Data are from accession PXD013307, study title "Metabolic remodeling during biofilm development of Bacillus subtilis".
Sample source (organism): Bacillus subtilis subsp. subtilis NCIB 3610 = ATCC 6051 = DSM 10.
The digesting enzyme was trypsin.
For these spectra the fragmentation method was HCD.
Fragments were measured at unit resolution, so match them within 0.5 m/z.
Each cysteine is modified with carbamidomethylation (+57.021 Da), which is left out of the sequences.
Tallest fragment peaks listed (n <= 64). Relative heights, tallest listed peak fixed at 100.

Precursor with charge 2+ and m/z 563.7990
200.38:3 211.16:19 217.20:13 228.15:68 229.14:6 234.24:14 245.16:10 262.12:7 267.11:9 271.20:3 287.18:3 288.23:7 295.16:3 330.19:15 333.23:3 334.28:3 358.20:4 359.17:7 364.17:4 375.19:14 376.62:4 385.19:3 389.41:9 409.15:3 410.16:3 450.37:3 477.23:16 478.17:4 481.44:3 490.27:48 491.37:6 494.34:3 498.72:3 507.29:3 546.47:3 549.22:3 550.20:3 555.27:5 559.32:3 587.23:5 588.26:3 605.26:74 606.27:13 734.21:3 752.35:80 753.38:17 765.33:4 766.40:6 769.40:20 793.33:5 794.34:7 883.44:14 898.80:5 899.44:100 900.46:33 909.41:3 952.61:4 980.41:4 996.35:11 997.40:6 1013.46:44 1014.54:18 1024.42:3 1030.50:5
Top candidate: INFFDTTLR (0.99)
Calculated mass: 1125.5819 Da
Mass error: +1.4 ppm
Share of listed intensity explained: 68%
Cleavages seen: 7 of 8
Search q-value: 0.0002
Protein match: 2-isopropylmalate synthase (leuA, P94565)
Location: 4-12
Organism: Bacillus subtilis
Order not fixed by the main ion series: L8-R9
Fragment annotation:
b2-NH3	211.16
b2	228.15
y2-NH3	271.20
y2	288.23
b3-NH3	358.20
b3	375.19
y3	389.41
y4	490.27
y4 isotope	491.37
y8++	507.29
y5-H2O	587.23
y5	605.26
y5 isotope	606.27
y6	752.35
y6 isotope	753.38
y7	899.44
y7 isotope	900.46
y8	1013.46
y8 isotope	1014.54